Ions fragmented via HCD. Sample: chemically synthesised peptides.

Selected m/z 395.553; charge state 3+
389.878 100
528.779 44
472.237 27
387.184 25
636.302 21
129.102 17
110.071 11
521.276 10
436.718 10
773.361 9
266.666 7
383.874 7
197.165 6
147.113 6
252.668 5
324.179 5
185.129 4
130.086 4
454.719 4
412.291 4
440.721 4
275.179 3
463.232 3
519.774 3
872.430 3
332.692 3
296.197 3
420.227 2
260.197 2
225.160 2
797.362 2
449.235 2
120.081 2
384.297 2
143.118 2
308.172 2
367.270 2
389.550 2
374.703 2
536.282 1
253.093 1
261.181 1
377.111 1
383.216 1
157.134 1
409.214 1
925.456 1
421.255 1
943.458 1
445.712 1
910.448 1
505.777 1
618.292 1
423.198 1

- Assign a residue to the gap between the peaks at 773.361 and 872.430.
  For a gap of 99.069, the match is valine (V), with residue mass 99.068.

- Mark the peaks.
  {"110.071": "imm(H)", "129.102": "y(1)-H2O+", "130.086": "y(1)-NH3+", "147.113": "y(1)+", "157.134": "internal IA-CO", "185.129": "internal IA", "225.160": "b(2)-NH3+", "253.093": "internal HD", "260.197": "y(2)+", "266.666": "b(5)-NH3++", "275.179": "b(5)++", "296.197": "b(3)-NH3+", "308.172": "internal AVH", "324.179": "b(6)-NH3++", "332.692": "b(6)++", "374.703": "b(7)-NH3++", "377.111": "internal DTC[+57.0215]", "383.216": "b(7)++", "384.297": "a(4)+", "387.184": "y(6)++", "389.550": "prec-H2O+++", "389.878": "prec-NH3+++", "412.291": "b(4)+", "420.227": "y(3)+", "421.255": "internal IAVH", "423.198": "internal AVHD", "436.718": "y(7)++", "454.719": "b(8)-NH3++", "463.232": "b(8)++", "472.237": "y(8)++", "519.774": "b(9)++", "521.276": "y(4)+", "528.779": "y(9)++", "618.292": "y(5)-H2O+", "636.302": "y(5)+", "773.361": "y(6)+", "872.430": "y(7)+", "925.456": "b(8)+", "943.458": "y(8)+"}

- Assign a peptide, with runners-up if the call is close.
  KIAVHDTC[+57.0215]LK
Confidence: near certain
Alternatives: none

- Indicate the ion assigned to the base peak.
  The ion prec-NH3+++ accounts for m/z 389.878: the whole peptide after loss of ammonia.

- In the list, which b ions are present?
  b4, b5, b6, b7, b8 and b9.

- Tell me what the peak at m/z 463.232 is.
  Ion b(8)++ is the peak at m/z 463.232: the first 8 residues (KIAVHDTC), charge 2+.